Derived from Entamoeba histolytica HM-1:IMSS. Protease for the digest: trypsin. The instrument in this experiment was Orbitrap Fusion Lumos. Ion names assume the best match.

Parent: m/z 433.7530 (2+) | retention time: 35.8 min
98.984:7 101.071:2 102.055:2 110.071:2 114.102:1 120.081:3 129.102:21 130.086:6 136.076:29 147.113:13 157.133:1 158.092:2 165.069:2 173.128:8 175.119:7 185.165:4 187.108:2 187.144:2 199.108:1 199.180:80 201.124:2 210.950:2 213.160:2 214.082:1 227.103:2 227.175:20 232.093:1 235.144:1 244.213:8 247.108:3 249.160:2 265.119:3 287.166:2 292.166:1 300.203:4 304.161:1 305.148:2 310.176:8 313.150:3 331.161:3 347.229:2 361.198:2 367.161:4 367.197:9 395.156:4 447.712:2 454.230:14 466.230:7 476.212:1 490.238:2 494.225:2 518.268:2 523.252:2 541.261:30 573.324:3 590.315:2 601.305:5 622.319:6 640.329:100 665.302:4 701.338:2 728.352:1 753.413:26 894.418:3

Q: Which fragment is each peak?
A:
147.113: y1
310.176: y2
367.197: y3
454.230: y4
541.261: y5
640.329: y6
753.413: y7
227.175: b2
129.102: y1-18
130.086: y1-17
292.166: y2-18
523.252: y5-18
622.319: y6-18
199.180: a2
185.165: internal-IV-28
187.108: internal-VS
213.160: internal-IV
214.082: internal-SSG-18
232.093: internal-SSG
331.161: internal-VSSG
395.156: internal-SSGY
136.076: immonium Y

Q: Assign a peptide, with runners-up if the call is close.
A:
- IIVSSGYK: 0.99

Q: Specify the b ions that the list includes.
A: b2.

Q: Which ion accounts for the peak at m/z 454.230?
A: The signal at m/z 454.230 is annotated y4: the last 4 residues (SGYK), charge 1+.

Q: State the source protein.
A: Enhancer binding protein 2 (EBP2), putative (EHI_056380, C4M6Y8), residues 201 to 208.

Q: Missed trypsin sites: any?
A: The peptide contains none.